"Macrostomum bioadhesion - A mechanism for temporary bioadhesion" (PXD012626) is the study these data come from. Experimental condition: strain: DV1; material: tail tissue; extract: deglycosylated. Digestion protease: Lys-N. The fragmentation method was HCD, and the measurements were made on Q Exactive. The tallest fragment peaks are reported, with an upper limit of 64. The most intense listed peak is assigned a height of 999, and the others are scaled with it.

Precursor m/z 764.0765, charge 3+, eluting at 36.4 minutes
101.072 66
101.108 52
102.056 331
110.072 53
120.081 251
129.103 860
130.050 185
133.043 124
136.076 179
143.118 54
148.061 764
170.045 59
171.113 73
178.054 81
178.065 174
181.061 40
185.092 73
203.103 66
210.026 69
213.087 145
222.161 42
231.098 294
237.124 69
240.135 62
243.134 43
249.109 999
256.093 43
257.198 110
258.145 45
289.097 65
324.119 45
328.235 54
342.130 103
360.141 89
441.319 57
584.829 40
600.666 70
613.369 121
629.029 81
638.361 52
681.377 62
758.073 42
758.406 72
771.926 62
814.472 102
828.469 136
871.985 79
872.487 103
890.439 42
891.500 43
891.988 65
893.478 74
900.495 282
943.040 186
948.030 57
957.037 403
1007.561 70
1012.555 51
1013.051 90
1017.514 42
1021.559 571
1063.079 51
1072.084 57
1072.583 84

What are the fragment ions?
ion	m/z
y2	249.109
b2(2+)	129.103
y1	148.061
b19(2+)	1021.559
b18(2+)	957.037
E immonium	102.056
y2-H2O	231.098
b17(2+)	900.495
y1-H2O	130.050
b15(2+)	828.469
b6	613.369
b2	257.198
b16(2+) M+1	872.487
b19-NH3(2+)	1013.051
y3-H2O	360.141
b20(2+) M+1	1072.583
b16(2+)	871.985
LG internal	171.113
precursor-NH3(3+)	758.406
Q immonium	101.072
b17-NH3(2+)	891.988
SGL-H2O internal	240.135
b14(2+)	771.926
b4	441.319
b18-H2O(2+)	948.030
b20(2+)	1072.084
b3	328.235
LG-CO internal	143.118
a1	101.108
b20-H2O(2+)	1063.079
b19-H2O(2+)	1012.555
SGL internal	258.145
LE internal	243.134
y19(2+)	1017.514
precursor-H2O(3+)	758.073

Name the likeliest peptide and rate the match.
KKALGDKMSGLERQISGLETE (confidence 0.99)

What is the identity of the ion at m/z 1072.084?
Assignment for m/z 1072.084: b20(2+), i.e. the first 20 residues (KKALGDKMSGLERQISGLET), charge 2+.